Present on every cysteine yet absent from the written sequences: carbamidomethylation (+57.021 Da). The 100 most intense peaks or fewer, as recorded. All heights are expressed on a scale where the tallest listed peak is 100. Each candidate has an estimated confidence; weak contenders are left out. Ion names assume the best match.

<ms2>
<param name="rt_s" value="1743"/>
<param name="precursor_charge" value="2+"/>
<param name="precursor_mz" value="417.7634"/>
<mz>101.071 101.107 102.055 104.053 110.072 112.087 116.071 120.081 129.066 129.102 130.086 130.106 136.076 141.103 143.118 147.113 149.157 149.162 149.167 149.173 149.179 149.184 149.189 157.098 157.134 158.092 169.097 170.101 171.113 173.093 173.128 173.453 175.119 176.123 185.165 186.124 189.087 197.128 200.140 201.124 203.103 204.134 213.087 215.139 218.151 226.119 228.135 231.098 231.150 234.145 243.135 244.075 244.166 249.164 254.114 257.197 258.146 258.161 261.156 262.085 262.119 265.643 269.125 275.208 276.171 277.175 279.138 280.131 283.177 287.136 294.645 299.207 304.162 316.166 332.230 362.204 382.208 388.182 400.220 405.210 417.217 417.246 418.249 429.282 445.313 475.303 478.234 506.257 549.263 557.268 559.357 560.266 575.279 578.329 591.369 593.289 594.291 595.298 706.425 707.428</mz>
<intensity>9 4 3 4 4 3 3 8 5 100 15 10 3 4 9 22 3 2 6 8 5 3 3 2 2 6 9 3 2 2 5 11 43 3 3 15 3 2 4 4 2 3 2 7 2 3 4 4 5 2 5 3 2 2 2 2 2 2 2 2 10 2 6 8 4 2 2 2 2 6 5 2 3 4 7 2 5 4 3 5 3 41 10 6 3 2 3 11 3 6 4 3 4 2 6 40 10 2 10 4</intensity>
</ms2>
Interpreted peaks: 147.113 (y1 +K), 275.208 (y2 +K), 332.230 (y3 +G), 445.313 (y4 +L), 559.357 (y5 +N), 706.425 (y6 +F), 276.171 (b2 +KF), 129.102 (y1-H2O), 130.086 (y1-NH3), 257.197 (y2-H2O), 258.161 (b2-H2O), 101.107 (a1), 120.081 (imm F), 130.106 (y1-H2O iso1), 707.428 (y6 iso1)
Interpretation: KFNLGKK [99%]
Monoisotopic mass: 833.5123 Da
Mass error: -0.1 ppm
Matched intensity: 31%
Bonds covered: 6 of 6
From protein: Large ribosomal subunit protein bL31 (rpmE, Q8RG36)
Measured neutral mass: 833.512 Da
Order not fixed by the main ion series: none

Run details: Organism(s): Fusobacterium nucleatum subsp. nucleatum ATCC 23726. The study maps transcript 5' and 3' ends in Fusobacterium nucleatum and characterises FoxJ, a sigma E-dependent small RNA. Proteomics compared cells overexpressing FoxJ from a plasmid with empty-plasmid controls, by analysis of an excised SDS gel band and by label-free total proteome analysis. Protein digestion was performed with trypsin. How were the spectra acquired? On Orbitrap Fusion, using HCD.